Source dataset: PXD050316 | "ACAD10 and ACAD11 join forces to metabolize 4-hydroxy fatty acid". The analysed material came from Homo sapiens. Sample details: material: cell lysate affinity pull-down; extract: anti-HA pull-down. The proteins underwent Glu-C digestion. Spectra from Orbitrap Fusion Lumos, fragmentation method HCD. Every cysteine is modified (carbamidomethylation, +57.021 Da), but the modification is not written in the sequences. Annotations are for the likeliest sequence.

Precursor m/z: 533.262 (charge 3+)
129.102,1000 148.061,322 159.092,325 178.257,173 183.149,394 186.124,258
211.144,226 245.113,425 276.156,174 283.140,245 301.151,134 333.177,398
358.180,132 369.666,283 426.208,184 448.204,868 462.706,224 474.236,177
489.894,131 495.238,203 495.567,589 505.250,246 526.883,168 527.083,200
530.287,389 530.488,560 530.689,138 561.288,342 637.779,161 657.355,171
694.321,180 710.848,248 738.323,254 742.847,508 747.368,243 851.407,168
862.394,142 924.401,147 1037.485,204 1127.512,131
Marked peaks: {"y1 +E": 148.061, "y2 +K": 276.156, "y3 +G": 333.177, "y4 +N[+0.9840]": 448.204, "y5 +L": 561.288, "y6 +W": 747.368, "y7 +D": 862.394, "y9 +HQ": 1127.512, "y10^2+ +M[+15.9949]": 637.779, "y11^2+ +I": 694.321, "y12^2+ +P": 742.847, "y12^3+": 495.567, "b2 +LP": 211.144, "b7": 851.407, "b7^2+": 426.208, "b8 +W": 1037.485, "y12-CH4SO^2+": 710.848, "a2": 183.149, "internal GK": 186.124, "internal N[+0.9840]GK": 301.151, "internal PIM[+15.9949]": 358.180, "internal PIM[+15.9949]H": 495.238, "internal PIM[+15.9949]HQD": 738.323, "immonium W": 159.092}
Best hit: LPIM[+15.9949]HQDWLN[+0.9840]GKE
Certainty: near certain
Competing matches: -
Modifications: oxidation on M4 and deamidation on N10 | Theoretical neutral mass: 1596.7606 Da | Intensity explained: 59% | Backbone bonds with an ion: 11 of 12 | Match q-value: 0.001 | Neutral mass: 1596.764 Da | Residues whose order the peaks leave open: H5-Q6